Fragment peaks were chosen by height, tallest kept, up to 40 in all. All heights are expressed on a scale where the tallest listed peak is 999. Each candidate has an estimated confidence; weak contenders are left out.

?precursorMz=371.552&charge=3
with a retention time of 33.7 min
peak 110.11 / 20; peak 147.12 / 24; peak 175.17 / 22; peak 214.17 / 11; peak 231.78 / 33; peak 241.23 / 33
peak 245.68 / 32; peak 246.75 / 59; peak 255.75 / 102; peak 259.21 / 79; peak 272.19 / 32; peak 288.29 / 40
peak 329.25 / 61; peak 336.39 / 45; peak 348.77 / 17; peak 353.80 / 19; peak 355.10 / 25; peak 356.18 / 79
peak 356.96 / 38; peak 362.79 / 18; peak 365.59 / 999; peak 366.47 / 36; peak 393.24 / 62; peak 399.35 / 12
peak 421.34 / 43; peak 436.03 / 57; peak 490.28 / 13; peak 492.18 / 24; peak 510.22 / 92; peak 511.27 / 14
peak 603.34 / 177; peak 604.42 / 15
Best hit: [TMT6plex]-YPIHTPR [98%]
Modified residues: a TMT 6/10/11-plex tag on the N-terminus | Elemental formula: C49[13C]4H82N13[15N]O12 | Theoretical neutral mass: 1111.6341 Da | Intensity explained: 72% | Protein: Aggrecan core protein (Acan, Q61282) | Observed mass: 1111.634 Da | Order not shown by the fragments: H4-T5
Assigned peaks: 110.11 [imm. H]; 175.17 [y1]; 255.75 [y4^2]; 272.19 [y2]; 356.18 [y3-NH3]; 365.59 [precursor-H2O^3]; 393.24 [b1]; 421.34 [b5^2]; 490.28 [b2]; 510.22 [y4]; 511.27 [y4 13C]; 603.34 [b3]; 604.42 [b3 13C]

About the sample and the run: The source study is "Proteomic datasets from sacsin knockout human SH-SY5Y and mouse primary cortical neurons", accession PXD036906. Biological source: Mus musculus. Peptides were produced with trypsin as the protease. How were the ions fragmented? By CID. Fragments were measured at unit resolution, so match them within 0.5 m/z.